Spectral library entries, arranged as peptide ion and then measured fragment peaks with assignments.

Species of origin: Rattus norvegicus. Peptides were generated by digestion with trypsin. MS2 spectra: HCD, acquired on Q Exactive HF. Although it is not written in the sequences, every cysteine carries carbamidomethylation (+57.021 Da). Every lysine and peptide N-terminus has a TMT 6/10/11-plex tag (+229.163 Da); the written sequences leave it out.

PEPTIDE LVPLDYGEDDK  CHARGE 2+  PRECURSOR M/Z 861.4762
110.072 : 5%; 120.081 : 7%; 136.075 : 7% immonium Y; 173.150 : 3%; 175.119 : 6%; 175.157 : 4%; 176.160 : 5%; 230.171 : 66% cleaved tag;
245.182 : 4%; 248.182 : 7%; 304.294 : 4%; 315.260 : 13% a1; 343.255 : 69% b1; 376.276 : 69% y1; 414.329 : 15% a2; 441.322 : 4%;
442.324 : 100% b2; 491.304 : 31% y2; 515.307 : 5%; 517.813 : 6%; 560.855 : 4%; 574.354 : 6%; 574.851 : 7%; 606.328 : 6% y3;
638.374 : 15%; 640.814 : 7% y9^2; 652.463 : 4% b4; 655.885 : 3%; 656.382 : 7%; 671.857 : 3%; 677.385 : 4%; 720.406 : 4%;
720.907 : 6%; 734.394 : 3%; 735.385 : 8%; 751.453 : 4%; 767.489 : 27% b5; 777.925 : 4%; 790.462 : 3%; 792.390 : 8% y5;
834.947 : 5%; 835.444 : 10%; 852.464 : 8% parent-18^2; 855.118 : 7%; 855.458 : 5%; 855.791 : 3%; 901.457 : 6%; 911.491 : 4%;
915.457 : 5%; 955.457 : 32% y6; 1051.525 : 4%; 1070.484 : 8% y7; 1071.505 : 4%; 1184.587 : 3%; 1213.649 : 5%; 1214.217 : 5%;
1231.647 : 5% b9; 1262.615 : 3% y9-18; 1280.623 : 71% y9; 1346.671 : 7% b10; 1379.682 : 10% y10; 1492.783 : 4%; 1563.816 : 4%; 1564.819 : 15%
ID confidence: 99%

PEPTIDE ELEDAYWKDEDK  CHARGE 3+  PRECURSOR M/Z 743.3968
110.071 : 16%; 120.081 : 10%; 136.075 : 16% immonium Y; 173.150 : 10%; 175.156 : 7%; 176.160 : 12%; 230.171 : 100% cleaved tag; 248.182 : 23%;
304.315 : 9%; 331.218 : 7% a1; 343.254 : 9%; 359.213 : 28% b1; 376.276 : 82% y1; 415.251 : 11%; 458.280 : 7%; 472.297 : 13% b2;
491.305 : 12% y2; 502.283 : 17%; 529.319 : 10%; 546.816 : 7% y5^2; 570.382 : 10%; 587.373 : 22%; 598.805 : 7%; 599.301 : 10%;
601.336 : 14% b3; 615.367 : 80%; 620.347 : 27% y3; 631.359 : 35%; 632.395 : 29%; 634.883 : 17%; 639.856 : 8% y6^2; 643.401 : 24%;
694.838 : 10%; 699.432 : 8%; 715.434 : 68%; 716.351 : 50%; 717.372 : 15% y4-18; 721.383 : 11% y7^2; 733.404 : 8%; 735.371 : 22% y4;
737.400 : 17% parent-18^3; 737.720 : 11% parent-17^3; 745.393 : 11%; 747.909 : 13% y8-18^2; 756.911 : 49% y8^2; 787.407 : 14% b5; 801.438 : 7%; 804.922 : 25% b9^2;
814.425 : 7% y9^2; 847.483 : 11%; 878.942 : 7% y10^2; 926.958 : 32% b11^2; 935.501 : 19% y11^2; 935.981 : 18%; 936.471 : 15%; 938.470 : 7%;
950.462 : 14% b6; 1000.016 : 19%; 1000.499 : 14%; 1027.007 : 9%; 1027.515 : 20%; 1035.530 : 24%; 1036.028 : 82%; 1329.639 : 7%
ID confidence: 99%

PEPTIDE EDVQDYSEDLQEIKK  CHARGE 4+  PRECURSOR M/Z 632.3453
101.072 : 18% immonium Q; 102.055 : 13% immonium E; 110.072 : 72%; 120.081 : 53%; 136.076 : 100% immonium Y; 172.061 : 23%; 175.120 : 17%; 193.097 : 11%;
199.107 : 10%; 230.171 : 51% cleaved tag; 243.098 : 57%; 248.182 : 18%; 251.103 : 12%; 321.693 : 28%; 342.166 : 11%; 343.256 : 17%;
357.214 : 15%; 367.273 : 14% y2^2; 376.276 : 92% y1; 423.814 : 19% y3^2; 433.297 : 37%; 473.328 : 9%; 474.240 : 29% b2; 488.336 : 30% y4^2;
489.359 : 13%; 505.319 : 40%; 541.393 : 9%; 543.855 : 10% y5-17^2; 552.364 : 44% y5^2; 573.310 : 28% b3; 598.377 : 27%; 604.325 : 15%;
608.906 : 20% y6^2; 610.723 : 52%; 615.366 : 9%; 635.374 : 14%; 636.377 : 20%; 642.376 : 21%; 643.394 : 11%; 666.420 : 31% y7^2;
697.453 : 10%; 701.368 : 17% b4; 713.416 : 12%; 721.335 : 9%; 730.941 : 20% y8^2; 731.445 : 21% y8^2 13C; 735.377 : 28%; 739.483 : 33%;
740.497 : 18%; 754.470 : 27%; 774.462 : 39% y9^2; 816.396 : 61% b5; 820.439 : 11%; 828.441 : 13%; 882.442 : 29%; 899.472 : 12%;
904.476 : 16%; 905.456 : 10%; 920.498 : 11%; 921.508 : 39%; 979.450 : 11% b6; 1017.544 : 12%; 1018.551 : 18% y13-17^2; 1181.580 : 14%
ID confidence: 99%